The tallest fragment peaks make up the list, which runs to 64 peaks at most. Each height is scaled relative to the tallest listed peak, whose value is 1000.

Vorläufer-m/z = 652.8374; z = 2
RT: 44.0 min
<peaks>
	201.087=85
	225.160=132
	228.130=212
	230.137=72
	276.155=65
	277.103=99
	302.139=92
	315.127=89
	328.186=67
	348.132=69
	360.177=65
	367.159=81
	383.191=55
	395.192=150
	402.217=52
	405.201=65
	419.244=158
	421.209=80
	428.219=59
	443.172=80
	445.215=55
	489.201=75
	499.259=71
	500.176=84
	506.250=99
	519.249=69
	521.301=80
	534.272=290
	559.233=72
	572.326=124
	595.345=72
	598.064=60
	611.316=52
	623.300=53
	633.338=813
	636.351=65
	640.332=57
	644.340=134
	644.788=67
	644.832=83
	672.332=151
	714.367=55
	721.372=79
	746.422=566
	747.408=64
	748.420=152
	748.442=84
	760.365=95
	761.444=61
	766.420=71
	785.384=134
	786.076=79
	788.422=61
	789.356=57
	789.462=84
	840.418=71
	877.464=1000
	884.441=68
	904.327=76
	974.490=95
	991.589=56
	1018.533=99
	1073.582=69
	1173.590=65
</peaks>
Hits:
- AENLMIVDLMR, probability 0.99
Formula: C55H97N15O17S2 | Monoisotopic mass: 1303.6628 Da | Intensity explained: 45% | Protein's organism: Caulobacter vibrioides
Assigned peaks:
m/z 201.087: b2
m/z 315.127: b3
m/z 328.186: int. IVD
m/z 402.217: y3-NH3
m/z 419.244: y3
m/z 428.219: b4
m/z 534.272: y4
m/z 633.338: y5
m/z 644.340: a6
m/z 672.332: b6
m/z 746.422: y6
m/z 877.464: y7

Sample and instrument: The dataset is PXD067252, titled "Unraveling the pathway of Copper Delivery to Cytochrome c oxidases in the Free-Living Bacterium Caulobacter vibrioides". Sample origin: Caulobacter vibrioides NA1000. Experimental condition: strain: NA1000; material: whole cells. Enzymatic digestion was performed using trypsin. Acquired on timsTOF Pro.